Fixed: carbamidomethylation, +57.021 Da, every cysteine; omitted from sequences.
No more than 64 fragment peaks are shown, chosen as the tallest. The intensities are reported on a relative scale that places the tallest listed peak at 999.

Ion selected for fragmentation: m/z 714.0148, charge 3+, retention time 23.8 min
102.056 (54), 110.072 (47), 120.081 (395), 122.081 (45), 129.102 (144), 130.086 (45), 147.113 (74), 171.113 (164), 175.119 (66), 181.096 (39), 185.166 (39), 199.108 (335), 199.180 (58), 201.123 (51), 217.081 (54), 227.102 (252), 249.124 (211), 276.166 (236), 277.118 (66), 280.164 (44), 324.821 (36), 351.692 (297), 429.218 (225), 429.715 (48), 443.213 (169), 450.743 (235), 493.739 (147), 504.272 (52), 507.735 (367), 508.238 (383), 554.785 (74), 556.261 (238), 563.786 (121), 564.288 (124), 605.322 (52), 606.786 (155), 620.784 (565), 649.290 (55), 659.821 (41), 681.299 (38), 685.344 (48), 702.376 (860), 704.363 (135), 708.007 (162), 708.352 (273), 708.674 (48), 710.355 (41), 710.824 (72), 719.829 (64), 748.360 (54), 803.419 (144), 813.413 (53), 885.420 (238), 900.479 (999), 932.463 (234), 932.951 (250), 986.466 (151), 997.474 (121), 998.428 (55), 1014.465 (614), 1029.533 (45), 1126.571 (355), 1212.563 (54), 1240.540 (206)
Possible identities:
1. FESERVHEPEPTPTVETR, probability 0.99
Explained intensity: 83% | Protein match: Monocarboxylate transporter 8 (SLC16A2, P36021) | Organism: Homo sapiens
Peaks accounted for:
mz,ion
900.479,y8
702.376,y6
1014.465,b8
620.784,b10 2+
120.081,F immonium
508.238,b8 2+ 13C
507.735,b8 2+
1126.571,y10
199.108,int(PT)
351.692,y6 2+
227.102,int(EP)
932.951,b16 2+
556.261,b9 2+
885.420,b7
276.166,y2
450.743,y8 2+
932.463,y16 2+
249.124,a2
1240.540,b10
443.213,b7 2+
171.113,int(PT-CO)
708.007,p-H2O 3+
986.466,a8
803.419,y7
564.288,y10 2+ 13C
563.786,y10 2+
554.785,y10-H2O 2+
710.824,b12-H2O 2+
277.118,b2
175.119,y1
719.829,b12 2+
649.290,b5
217.081,int(ES)
748.360,b6
1212.563,a10
102.056,E immonium
504.272,y4
605.322,y5
201.123,int(TV)
685.344,y6-NH3
110.072,H immonium
1029.533,y9
181.096,int(PT-H2O)

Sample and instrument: The biological material was derived from Homo sapiens. Sample details: method: Q Exactive, LC-MS/MS. The fragmentation method was HCD.